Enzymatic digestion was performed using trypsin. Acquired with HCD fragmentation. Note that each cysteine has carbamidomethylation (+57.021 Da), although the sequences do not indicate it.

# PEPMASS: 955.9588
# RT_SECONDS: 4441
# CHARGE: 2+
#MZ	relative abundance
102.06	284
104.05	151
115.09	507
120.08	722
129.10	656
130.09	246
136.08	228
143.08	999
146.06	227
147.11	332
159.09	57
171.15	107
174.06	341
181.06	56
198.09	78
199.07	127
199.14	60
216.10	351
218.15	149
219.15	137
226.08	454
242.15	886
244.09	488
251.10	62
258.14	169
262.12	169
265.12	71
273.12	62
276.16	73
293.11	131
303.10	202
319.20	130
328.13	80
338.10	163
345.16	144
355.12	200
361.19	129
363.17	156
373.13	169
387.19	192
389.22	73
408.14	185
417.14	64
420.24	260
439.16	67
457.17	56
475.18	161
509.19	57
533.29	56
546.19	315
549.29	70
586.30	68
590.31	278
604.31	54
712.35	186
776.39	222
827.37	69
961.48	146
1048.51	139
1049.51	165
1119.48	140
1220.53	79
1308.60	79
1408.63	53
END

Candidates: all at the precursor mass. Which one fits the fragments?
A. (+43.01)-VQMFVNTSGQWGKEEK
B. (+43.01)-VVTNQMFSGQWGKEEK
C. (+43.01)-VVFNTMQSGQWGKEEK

C; (+43.01)-VVFNTMQSGQWGKEEK. Matching b and y ions: 8 for A, 9 for B and 11 for C.

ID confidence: 0.90
Fragment assignments:
102.06 → imm(E)
104.05 → imm(M)
115.09 → a1
120.08 → imm(F)
129.10 → y1-H2O
130.09 → y1-NH3
143.08 → b1
147.11 → y1
159.09 → imm(W)
198.09 → internal NT-H2O
216.10 → internal NT
242.15 → b2
258.14 → y2-H2O
262.12 → internal FN
273.12 → internal QSG
276.16 → y2
345.16 → internal FNT-H2O
361.19 → internal VFN
363.17 → internal FNT
387.19 → y3-H2O
389.22 → b3
533.29 → y4
586.30 → b5-H2O
590.31 → y5
604.31 → b5
776.39 → y6
961.48 → y8
1048.51 → y9
1049.51 → y9 13C